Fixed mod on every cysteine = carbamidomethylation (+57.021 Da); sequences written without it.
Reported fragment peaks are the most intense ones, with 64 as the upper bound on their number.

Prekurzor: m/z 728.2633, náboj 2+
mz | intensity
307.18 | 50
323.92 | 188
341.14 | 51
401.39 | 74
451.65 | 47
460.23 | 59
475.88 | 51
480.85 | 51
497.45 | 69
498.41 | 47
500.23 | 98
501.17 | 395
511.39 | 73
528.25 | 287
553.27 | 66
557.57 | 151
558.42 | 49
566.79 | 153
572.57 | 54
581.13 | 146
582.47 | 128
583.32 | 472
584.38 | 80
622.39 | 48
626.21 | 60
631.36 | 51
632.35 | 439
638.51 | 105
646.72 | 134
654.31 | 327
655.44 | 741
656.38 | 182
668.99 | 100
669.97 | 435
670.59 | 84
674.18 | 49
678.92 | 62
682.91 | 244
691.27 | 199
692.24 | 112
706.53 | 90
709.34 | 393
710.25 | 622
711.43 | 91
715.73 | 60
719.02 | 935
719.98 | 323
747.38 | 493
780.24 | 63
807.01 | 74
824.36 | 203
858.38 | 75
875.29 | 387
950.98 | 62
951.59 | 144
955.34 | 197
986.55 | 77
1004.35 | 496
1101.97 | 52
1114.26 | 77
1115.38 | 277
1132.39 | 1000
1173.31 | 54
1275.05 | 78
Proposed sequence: YCQEQDMCCR(+6.02), probability 0.99
Calculated mass: 1454.5143 Da; Intensity explained: 50%; Cleavages seen: 8 of 9; From protein: Tubulointerstitial nephritis antigen-like (Tinagl1, Q99JR5); Position in protein: 46-55; Protein's organism: Mus musculus
What each peak is:
| m/z | ion |
|---|---|
| 323.92 | b2 |
| 341.14 | y2 |
| 501.17 | y3 |
| 553.27 | a4 |
| 566.79 | y8++ |
| 581.13 | b4 |
| 632.35 | y4 |
| 646.72 | y9++ |
| 691.27 | b5-H2O |
| 709.34 | b5 |
| 719.02 | prec-H2O++ |
| 747.38 | y5 |
| 824.36 | b6 |
| 858.38 | y6-NH3 |
| 875.29 | y6 |
| 955.34 | b7 |
| 1004.35 | y7 |
| 1115.38 | b8 |
| 1132.39 | y8 |

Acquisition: Taxonomy: Mus musculus. Experimental condition: strain: TtT/GF; material: cultured cells; silac mix: vehicle (light) and SB431542 TGFβ receptor I inhibitor (heavy); fraction: fraction 3. The protease here was trypsin. The instrument in this experiment was LTQ Orbitrap. MS2 resolution: low (0.5 m/z tolerance).